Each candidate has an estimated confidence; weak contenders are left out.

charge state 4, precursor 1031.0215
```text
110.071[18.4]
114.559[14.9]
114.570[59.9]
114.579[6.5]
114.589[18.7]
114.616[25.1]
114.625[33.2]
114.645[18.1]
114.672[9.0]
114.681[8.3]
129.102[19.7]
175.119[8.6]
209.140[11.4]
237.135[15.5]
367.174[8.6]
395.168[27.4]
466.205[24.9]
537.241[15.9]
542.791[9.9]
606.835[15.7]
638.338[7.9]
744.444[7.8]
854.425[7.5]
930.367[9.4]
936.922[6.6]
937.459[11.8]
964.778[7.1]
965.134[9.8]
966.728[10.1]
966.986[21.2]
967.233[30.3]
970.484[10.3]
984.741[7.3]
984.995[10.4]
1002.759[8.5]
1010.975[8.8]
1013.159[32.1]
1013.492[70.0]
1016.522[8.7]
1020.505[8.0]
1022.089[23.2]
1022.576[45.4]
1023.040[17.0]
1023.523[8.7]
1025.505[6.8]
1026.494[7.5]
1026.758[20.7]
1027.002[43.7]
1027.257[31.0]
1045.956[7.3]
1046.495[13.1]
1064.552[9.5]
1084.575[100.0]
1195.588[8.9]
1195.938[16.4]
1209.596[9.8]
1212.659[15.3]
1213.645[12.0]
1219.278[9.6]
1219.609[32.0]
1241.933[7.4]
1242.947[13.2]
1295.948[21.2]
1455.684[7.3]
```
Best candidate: DAAHAAFMDKMVRDELAFAGNGKIYSVKPAGDTLAVANR - 90%
Mods: none
Chemical formula: C180H286N52O55S2
Theoretical neutral mass: 4120.0623 Da
Intensity explained: 47%
Bond coverage: 10 of 38
From protein: Alpha-N-acetylglucosaminidase (Amuc_1220, B2URG0)
Protein positions: 684-722
Order not shown by the fragments: D1-H4, F7-D9, K10-A17, F18-S26, P29-D32, T33-N38
Matched peaks:
```text
110.071[18.4] "Imm-H"
114.559[14.9] "unknown"
114.570[59.9] "unknown"
114.579[6.5] "unknown"
114.589[18.7] "unknown"
114.616[25.1] "unknown"
114.625[33.2] "unknown"
114.645[18.1] "unknown"
114.672[9.0] "unknown"
114.681[8.3] "unknown"
129.102[19.7] "unknown"
175.119[8.6] "y1"
209.140[11.4] "unknown"
237.135[15.5] "unknown"
367.174[8.6] "a4"
395.168[27.4] "b4"
466.205[24.9] "b5"
537.241[15.9] "b6"
542.791[9.9] "y11++"
606.835[15.7] "y12++"
638.338[7.9] "unknown"
744.444[7.8] "y7"
854.425[7.5] "unknown"
930.367[9.4] "b9"
936.922[6.6] "b17++"
937.459[11.8] "b26+++"
964.778[7.1] "unknown"
965.134[9.8] "unknown"
966.728[10.1] "unknown"
966.986[21.2] "unknown"
967.233[30.3] "unknown"
970.484[10.3] "b27+++"
984.741[7.3] "unknown"
984.995[10.4] "unknown"
1002.759[8.5] "unknown"
1010.975[8.8] "unknown"
1013.159[32.1] "b28+++"
1013.492[70.0] "b28+++ M+1"
1016.522[8.7] "unknown"
1020.505[8.0] "unknown"
1022.089[23.2] "unknown"
1022.576[45.4] "unknown"
1023.040[17.0] "unknown"
1023.523[8.7] "unknown"
1025.505[6.8] "unknown"
1026.494[7.5] "unknown"
1026.758[20.7] "parent-NH3++++"
1027.002[43.7] "parent-NH3++++ M+1"
1027.257[31.0] "parent-NH3++++ M+2"
1045.956[7.3] "unknown"
1046.495[13.1] "unknown"
1064.552[9.5] "y30+++"
1084.575[100.0] "y11"
1195.588[8.9] "unknown"
1195.938[16.4] "unknown"
1209.596[9.8] "unknown"
1212.659[15.3] "y12"
1213.645[12.0] "unknown"
1219.278[9.6] "y34+++"
1219.609[32.0] "y34+++ M+1"
1241.933[7.4] "unknown"
1242.947[13.2] "unknown"
1295.948[21.2] "unknown"
1455.684[7.3] "unknown"
```

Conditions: Organism(s): Akkermansia muciniphila ATCC BAA-835. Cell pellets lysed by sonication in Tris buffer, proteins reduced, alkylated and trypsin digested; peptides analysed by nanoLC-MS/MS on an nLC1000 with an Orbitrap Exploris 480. For digestion, trypsin was used. Fragmentation was carried out by HCD, with Orbitrap Exploris 480 as the instrument.